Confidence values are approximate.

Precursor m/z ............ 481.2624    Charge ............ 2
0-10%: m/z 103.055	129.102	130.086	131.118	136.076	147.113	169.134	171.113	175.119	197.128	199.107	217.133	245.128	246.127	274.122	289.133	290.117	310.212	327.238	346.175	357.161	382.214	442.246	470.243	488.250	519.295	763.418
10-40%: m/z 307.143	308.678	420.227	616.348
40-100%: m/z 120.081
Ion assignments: 147.11 y1 +K, 307.14 y2 +C[Carbamidomethyl], 420.23 y3 +L, 519.30 y4 +V, 616.35 y5 +P, 308.68 y5^2, 763.42 y6 +F, 382.21 y6^2, 199.11 b2 +[Formyl]-GI, 346.18 b3 +F, 129.10 y1-H2O, 130.09 y1-NH3, 289.13 y2-H2O, 290.12 y2-NH3, 171.11 a2, 169.13 int. PV-CO, 197.13 int. PV, 217.13 int. FP-CO, 245.13 int. FP, 246.13 int. LC[Carbamidomethyl]-CO, 274.12 int. LC[Carbamidomethyl], 310.21 int. PVL, 470.24 int. PVLC[Carbamidomethyl], 120.08 immonium F
Possible sequences:
1) [Formyl]-GIFPVLC[Carbamidomethyl]K	fairly high
Chemical formula: C45H72N10O11S | Theoretical neutral mass: 960.5103 Da | Precursor mass error: -0.0 ppm | Bonds covered: 6 of 7 | Source protein: Pyruvate kinase PKM (Pkm, P52480) | Protein positions: 468-475 | Taxon: Mus musculus | Observed mass: 960.510 Da | Order not fixed by the main ion series: G1-I2

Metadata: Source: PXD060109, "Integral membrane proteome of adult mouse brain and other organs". Species sampled: Mus musculus. Conditions of this sample: genotype: wild type; material: skeletal muscle; extract: integral membrane fraction (carbonate-extracted); time: adult. The protease used was trypsin.